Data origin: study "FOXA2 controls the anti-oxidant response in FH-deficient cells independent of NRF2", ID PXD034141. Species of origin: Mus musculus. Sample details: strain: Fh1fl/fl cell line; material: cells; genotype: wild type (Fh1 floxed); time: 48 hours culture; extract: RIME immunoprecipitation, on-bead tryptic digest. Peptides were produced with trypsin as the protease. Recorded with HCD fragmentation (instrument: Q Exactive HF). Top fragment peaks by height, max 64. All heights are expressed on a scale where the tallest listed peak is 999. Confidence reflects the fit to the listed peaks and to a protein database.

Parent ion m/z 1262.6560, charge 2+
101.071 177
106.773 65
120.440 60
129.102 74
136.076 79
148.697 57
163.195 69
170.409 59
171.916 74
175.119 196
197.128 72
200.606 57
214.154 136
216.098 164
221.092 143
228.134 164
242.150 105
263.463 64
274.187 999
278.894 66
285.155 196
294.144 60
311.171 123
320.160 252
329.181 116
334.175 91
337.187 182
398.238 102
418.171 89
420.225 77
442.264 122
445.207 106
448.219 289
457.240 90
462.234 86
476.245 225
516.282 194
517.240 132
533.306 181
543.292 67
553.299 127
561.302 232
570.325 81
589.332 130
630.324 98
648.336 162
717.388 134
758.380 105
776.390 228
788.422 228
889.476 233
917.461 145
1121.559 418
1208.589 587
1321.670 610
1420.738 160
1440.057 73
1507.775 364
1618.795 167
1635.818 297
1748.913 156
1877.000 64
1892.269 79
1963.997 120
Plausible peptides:
#1 YGVQLSQIQSVISGFEAQLSDVR (prob. 0.99)
Modified residues: none | Formula: C111H178N30O37 | Monoisotopic mass: 2523.2969 Da | Precursor mass error: +0.2 ppm | Matched intensity: 80% | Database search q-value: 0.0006 | Protein: Keratin, type I cytoskeletal 19 (Krt19, P19001) | Residues: 334-356 | Observed mass: 2523.297 Da | Order taken from the database: Y1-G2, G14-F15, S20-D21
Identified fragments: 101.071 immonium Q; 136.076 immonium Y; 175.119 y1; 214.154 internal QL-CO; 216.098 internal SQ; 221.092 b2; 228.134 internal VQ; 242.150 internal QL; 274.187 y2; 285.155 internal GVQ; 311.171 internal QLS-H2O; 320.160 b3; 329.181 internal QLS; 398.238 internal GVQL; 420.225 a4; 442.264 internal LSQI; 448.219 b4; 457.240 internal QLSQ; 476.245 y4; 533.306 a5; 543.292 b5-H2O; 561.302 b5; 589.332 y5; 630.324 b6-H2O; 648.336 b6; 717.388 y6; 758.380 b7-H2O; 776.390 b7; 788.422 y7; 889.476 b8; 917.461 y8; 1121.559 y10; 1208.589 y11; 1321.670 y12; 1420.738 y13; 1507.775 y14; 1618.795 y15-NH3; 1635.818 y15; 1748.913 y16; 1963.997 y18